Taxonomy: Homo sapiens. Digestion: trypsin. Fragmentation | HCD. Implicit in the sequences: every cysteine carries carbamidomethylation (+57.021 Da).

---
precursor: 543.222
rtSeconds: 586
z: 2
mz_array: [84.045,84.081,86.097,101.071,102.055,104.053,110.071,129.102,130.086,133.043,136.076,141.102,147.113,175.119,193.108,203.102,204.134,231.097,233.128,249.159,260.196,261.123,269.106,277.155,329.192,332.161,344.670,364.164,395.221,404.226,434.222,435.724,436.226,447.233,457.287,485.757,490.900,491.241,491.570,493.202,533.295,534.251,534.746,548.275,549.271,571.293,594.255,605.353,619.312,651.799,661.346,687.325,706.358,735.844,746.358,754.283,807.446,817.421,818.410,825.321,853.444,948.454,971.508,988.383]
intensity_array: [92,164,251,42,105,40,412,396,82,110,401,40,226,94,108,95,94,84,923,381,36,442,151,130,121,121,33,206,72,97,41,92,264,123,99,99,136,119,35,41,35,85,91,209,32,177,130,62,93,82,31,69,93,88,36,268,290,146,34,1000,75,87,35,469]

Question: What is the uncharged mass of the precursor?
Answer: 1084.429 Da, calculated as (m/z − 1.00728) × 2.

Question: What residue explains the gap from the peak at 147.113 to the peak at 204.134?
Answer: The match is glycine (G): gap 57.021, residue mass 57.021.

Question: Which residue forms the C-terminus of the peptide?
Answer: K (lysine).

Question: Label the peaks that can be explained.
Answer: y1 = 147.113 | y2 = 204.134 | y3 = 364.164 | y4 = 493.202 | y5 = 594.255 | y6 = 754.283 | y7 = 825.321 | y8 = 988.383 | b2 = 261.123 | b3 = 332.161 | y1-H2O = 129.102 | y1-NH3 = 130.086 | a2 = 233.128 | int. TE-CO = 203.102 | int. TE = 231.097 | imm(E-H2O) = 84.045 | imm(K-NH3) = 84.081 | imm(E) = 102.055 | imm(C(cam)) = 133.043 | imm(Y) = 136.076

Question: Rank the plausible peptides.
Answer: PYACTECGK, 0.99

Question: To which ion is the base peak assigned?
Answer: Peak m/z 825.321 -> y7: the last 7 residues (ACTECGK), charge 1+.

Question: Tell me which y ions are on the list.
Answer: y1, y2, y3, y4, y5, y6, y7 and y8.

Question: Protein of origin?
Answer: Zinc finger protein 182 (ZNF182, P17025), residues 569 to 577.